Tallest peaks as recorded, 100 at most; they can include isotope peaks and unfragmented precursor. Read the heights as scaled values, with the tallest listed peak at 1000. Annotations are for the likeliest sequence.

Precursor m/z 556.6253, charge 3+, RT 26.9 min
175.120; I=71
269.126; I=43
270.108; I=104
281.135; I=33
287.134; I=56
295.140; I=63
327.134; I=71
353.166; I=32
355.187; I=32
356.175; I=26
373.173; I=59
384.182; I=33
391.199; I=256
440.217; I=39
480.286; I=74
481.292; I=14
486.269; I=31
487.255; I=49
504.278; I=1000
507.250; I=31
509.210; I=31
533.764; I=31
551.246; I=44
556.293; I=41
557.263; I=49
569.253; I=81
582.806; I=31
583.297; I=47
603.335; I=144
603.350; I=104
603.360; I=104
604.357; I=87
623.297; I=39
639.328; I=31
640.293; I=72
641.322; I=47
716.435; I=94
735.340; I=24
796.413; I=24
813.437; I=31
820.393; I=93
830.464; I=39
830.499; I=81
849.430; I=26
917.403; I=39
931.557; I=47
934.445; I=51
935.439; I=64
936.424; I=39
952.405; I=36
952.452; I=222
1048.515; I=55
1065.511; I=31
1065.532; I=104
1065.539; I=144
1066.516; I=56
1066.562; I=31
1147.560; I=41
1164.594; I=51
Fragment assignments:
504.278 → y4
391.199 → y3
952.452 → b10
270.108 → internal-PGD
603.350 → y5
716.435 → y6
820.393 → b9-H2O
569.253 → b6
640.293 → b7
327.134 → b4
175.120 → y1
287.134 → y2-NH3
1048.515 → b11-NH3
934.445 → b10-H2O
1164.594 → b12
487.255 → y4-NH3
551.246 → b6-H2O
1147.560 → b12-NH3
440.217 → b5
830.464 → y7
486.269 → y4-H2O
813.437 → y7-NH3
1065.511 → b11
Call: GPGDLEAPTNLVISER
Confidence in the match: 99%
Alternatives: nothing close
Molecular formula: C71H118N20O26 | Calculated monoisotopic mass: 1666.8526 Da | Share of listed intensity explained: 59% | Backbone bonds with an ion: 10 of 15 | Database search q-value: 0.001 | Taxon: Mus musculus | Precursor neutral mass: 1666.854 Da | Order not shown by the fragments: G1-D4, P8-T9, S14-E15

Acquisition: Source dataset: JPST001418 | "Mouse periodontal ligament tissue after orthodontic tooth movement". Sampled organism(s): Mus musculus. The study profiles the extracellular matrix proteome of mouse molar periodontal ligament and how it changes under mechanical loading. Orthodontic tooth movement was induced with a coil spring for 14 days, the contralateral molar served as control, and the mesial (compression) and distal (tension) sides of the ligament were laser-microdissected and analysed separately. Sample details: strain: C57BL/6J; material: periodontal ligament, mesial side (compression); treatment: none (contralateral control molar); time: 14 days. Enzymatic digestion was performed using trypsin. Measurements were performed with TripleTOF 5600 as the instrument.